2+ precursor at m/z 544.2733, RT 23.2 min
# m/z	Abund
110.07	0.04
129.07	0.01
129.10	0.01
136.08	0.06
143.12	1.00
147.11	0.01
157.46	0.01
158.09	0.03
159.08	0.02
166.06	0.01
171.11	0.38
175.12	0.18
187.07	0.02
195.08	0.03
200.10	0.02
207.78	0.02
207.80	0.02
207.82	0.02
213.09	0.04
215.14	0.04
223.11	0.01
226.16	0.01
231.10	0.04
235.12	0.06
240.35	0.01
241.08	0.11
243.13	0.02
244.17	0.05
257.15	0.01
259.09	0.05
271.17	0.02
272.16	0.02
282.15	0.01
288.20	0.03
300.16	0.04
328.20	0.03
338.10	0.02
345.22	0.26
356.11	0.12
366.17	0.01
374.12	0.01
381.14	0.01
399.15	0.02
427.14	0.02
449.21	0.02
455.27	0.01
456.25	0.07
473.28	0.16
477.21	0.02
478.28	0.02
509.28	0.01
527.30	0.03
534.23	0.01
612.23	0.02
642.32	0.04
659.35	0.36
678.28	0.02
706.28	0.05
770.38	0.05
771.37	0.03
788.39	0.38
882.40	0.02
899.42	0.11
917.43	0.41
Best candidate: GLEEDAQGLR
Match probability: 0.99
Modifications: none
Calculated mass: 1086.5306 Da
Precursor mass error: +1.4 ppm
Share of listed intensity explained: 84%
Backbone bonds with an ion: 7 of 9
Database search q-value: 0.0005
Residues the ladder does not order: G1-L2, D5-A6
Assigned peaks: a2 143.12 | y1-NH3 158.09 | internal DA-CO 159.08 | b2 171.11 | y1 175.12 | internal DA 187.07 | internal AQ 200.10 | internal LE-CO 215.14 | internal EE-CO 231.10 | internal EE-H2O 241.08 | internal LE 243.13 | internal EE 259.09 | y2-NH3 271.17 | a3 272.16 | b3-H2O 282.15 | y2 288.20 | b3 300.16 | y3-NH3 328.20 | y3 345.22 | internal EED-H2O 356.11 | internal EED 374.12 | y4-H2O 455.27 | y4-NH3 456.25 | y4 473.28 | y5-NH3 527.30 | y6-NH3 642.32 | y6 659.35 | y7-H2O 770.38 | y7 788.39 | y8-H2O 899.42 | y8 917.43

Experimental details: Enzyme: trypsin. Fragmentation: HCD; instrument: Q Exactive.